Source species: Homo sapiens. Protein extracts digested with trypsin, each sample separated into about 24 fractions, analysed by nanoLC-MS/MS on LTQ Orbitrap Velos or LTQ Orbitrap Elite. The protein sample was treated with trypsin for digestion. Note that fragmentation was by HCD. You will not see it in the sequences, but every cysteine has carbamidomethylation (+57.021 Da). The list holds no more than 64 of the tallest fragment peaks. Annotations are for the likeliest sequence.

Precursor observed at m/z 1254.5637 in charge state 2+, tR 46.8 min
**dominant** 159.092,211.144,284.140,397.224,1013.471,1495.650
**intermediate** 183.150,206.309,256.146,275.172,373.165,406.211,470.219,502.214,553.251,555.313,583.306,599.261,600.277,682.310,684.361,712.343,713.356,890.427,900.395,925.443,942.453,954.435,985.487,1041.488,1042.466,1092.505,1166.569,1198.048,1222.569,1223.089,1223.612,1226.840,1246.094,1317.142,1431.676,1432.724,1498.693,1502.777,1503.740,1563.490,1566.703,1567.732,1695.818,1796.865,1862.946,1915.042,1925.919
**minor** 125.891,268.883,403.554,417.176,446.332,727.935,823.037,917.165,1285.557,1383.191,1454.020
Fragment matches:
- y2, 275.172
- y3, 406.211
- y4, 553.251
- y7, 954.435
- y12, 1495.650
- y13, 1566.703
- b2, 211.144
- b3, 397.224
- b4, 583.306
- b5, 712.343
- b7, 942.453
- b8, 1013.471
- b10, 1223.612
- y7-CH4SO, 890.427
- b9-H2O, 1092.505
- a2, 183.150
- a4, 555.313
- parent-CH4SO^2+, 1222.569
- internal-PW-CO, 256.146
- internal-PW, 284.140
- internal-WW, 373.165
- internal-WET, 417.176
- internal-PWW, 470.219
- internal-PWWE, 599.261
- immonium W, 159.092
Peptide candidates:
1. LPWWETEAPLEDSQCLM[Oxidation]MQK, probability 95%
Chemical formula: C110H166N26O35S3
Monoisotopic mass: 2507.1171 Da
Source protein: Thyroglobulin (TG, P01266)
Taxon: Homo sapiens
Stretches of unproven order: L1-P2, T6-E7, P9-L10, E11-S13, Q14-L16, Q19-K20